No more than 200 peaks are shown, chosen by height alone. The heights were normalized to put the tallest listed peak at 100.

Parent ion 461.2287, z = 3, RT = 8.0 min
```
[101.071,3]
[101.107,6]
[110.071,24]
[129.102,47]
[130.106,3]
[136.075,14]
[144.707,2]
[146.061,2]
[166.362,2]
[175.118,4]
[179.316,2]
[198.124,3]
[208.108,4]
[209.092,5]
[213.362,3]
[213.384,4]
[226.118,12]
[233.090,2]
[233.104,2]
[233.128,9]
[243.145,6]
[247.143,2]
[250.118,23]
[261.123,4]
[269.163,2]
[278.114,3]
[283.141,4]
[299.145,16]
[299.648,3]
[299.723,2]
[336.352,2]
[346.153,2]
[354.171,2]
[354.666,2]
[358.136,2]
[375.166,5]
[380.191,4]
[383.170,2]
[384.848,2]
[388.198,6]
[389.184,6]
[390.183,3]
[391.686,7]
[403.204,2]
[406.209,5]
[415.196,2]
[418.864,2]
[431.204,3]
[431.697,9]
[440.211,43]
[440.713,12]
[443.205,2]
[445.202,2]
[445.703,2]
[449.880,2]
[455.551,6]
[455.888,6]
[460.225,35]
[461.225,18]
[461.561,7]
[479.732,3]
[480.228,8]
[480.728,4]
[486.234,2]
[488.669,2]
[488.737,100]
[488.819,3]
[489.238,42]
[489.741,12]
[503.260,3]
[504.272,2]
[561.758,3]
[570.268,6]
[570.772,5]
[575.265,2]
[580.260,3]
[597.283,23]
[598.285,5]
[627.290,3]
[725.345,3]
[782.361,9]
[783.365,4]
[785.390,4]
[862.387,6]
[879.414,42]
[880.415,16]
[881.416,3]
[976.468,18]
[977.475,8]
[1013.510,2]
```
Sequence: KNYPPGQHGNNR
Confidence in the match: 99%
Also possible: none in contention
Cleavages seen: 9 of 11 | Measured neutral mass: 1380.664 Da
Interpreted peaks: imm(Q) = 101.07; a1 = 101.11; imm(H) = 110.07; imm(Y) = 136.08; y1 = 175.12; b2-NH3 = 226.12; int(YP-CO) = 233.13; b2 = 243.15; int(NY-CO) = 250.12; int(YP) = 261.12; int(NY) = 278.11; int(PGQ) = 283.14; y5++ = 299.15; y5++ iso1 = 299.65; int(NYP) = 375.17; int(PPGQ) = 380.19; y7-NH3++ = 383.17; b3-H2O = 388.20; b3-NH3 = 389.18; y7++ = 391.69; y3 = 403.20; b3 = 406.21; int(YPPG) = 415.20; y8-NH3++ = 431.70; y8++ = 440.21; y8++ iso1 = 440.71; precursor-NH3+++ = 455.55; precursor-NH3+++ iso1 = 455.89; precursor+++ = 461.23; precursor+++ iso1 = 461.56; y9-NH3++ = 480.23; y9-NH3++ iso1 = 480.73; b4-NH3 = 486.23; y9++ = 488.74; y9++ iso1 = 489.24; y9++ iso2 = 489.74; b4 = 503.26; y10-NH3++ = 561.76; y10++ = 570.27; y10++ iso1 = 570.77; y5-NH3 = 580.26; y5 = 597.28; y5 iso1 = 598.29; y11++ = 627.29; y6 = 725.35; y7 = 782.36; y7 iso1 = 783.37; b7 = 785.39; y8-NH3 = 862.39; y8 = 879.41; y8 iso1 = 880.42; y8 iso2 = 881.42; y9 = 976.47; y9 iso1 = 977.48

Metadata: The origin of the sample is Maribacter sp. MAR_2009_72. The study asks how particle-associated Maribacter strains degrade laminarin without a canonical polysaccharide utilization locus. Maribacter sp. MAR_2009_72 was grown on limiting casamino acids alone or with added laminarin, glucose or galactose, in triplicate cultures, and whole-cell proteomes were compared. Experimental condition: strain: MAR_2009_72 (DSM 29384); material: cells; medium: HaHa_100V with 0.3 g/L casamino acids; treatment: galactose; dose: 2 g/L; time: harvest at OD600 0.25. Protease for the digest: trypsin. Instrument: Q Exactive HF; fragmentation: HCD.